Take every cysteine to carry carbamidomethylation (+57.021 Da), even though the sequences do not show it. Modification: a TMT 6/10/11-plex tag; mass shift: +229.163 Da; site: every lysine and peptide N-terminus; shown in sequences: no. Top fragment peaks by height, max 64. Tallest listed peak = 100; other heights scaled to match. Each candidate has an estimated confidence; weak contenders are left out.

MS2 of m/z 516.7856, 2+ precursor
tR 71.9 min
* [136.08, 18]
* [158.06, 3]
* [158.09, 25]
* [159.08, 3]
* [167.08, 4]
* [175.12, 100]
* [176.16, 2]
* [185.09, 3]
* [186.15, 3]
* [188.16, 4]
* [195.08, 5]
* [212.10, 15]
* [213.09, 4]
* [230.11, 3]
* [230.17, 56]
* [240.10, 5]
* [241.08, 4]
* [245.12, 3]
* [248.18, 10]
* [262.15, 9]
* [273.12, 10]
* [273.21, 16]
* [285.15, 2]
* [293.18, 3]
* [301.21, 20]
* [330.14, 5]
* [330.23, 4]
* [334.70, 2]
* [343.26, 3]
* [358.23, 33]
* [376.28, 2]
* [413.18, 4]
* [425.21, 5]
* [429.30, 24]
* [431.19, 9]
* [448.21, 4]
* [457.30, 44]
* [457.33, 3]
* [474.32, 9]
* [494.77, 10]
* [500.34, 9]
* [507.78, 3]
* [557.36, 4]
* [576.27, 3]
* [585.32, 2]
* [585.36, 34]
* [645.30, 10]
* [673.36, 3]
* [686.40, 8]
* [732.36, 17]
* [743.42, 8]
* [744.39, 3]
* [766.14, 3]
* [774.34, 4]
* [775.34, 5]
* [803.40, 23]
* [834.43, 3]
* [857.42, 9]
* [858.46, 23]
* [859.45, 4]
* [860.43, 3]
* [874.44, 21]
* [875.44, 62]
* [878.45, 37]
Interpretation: AGVQTGDR (99%)
Modified residues: only the fixed ones
Elemental formula: C39[13C]4H74N13[15N]O15
Calculated mass: 1031.5563 Da
Precursor error: +0.4 ppm
Bond coverage: 7 of 7
Source protein: Rho guanine nucleotide exchange factor 12 (ARHGEF12, Q9NZN5)
Position in protein: 106-113
Peaks accounted for: 158.09 is y1-17, 159.08 is internal TG, 175.12 is y1, 212.10 is internal QT-18, 230.11 is internal QT, 230.17 is intact tag, 273.12 is y2-17, 273.21 is a1, 285.15 is internal GVQ, 301.21 is b1, 330.14 is y3-17, 330.23 is a2, 358.23 is b2, 429.30 is a3, 431.19 is y4-17, 448.21 is y4, 457.30 is b3, 507.78 is p-18^2+, 557.36 is a4, 576.27 is y5, 585.36 is b4, 686.40 is b5, 732.36 is y7, 743.42 is b6, 858.46 is b7

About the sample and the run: Sample organism: Homo sapiens. The protease used was trypsin. The measurements used Q Exactive as the mass spectrometer and HCD for fragmentation.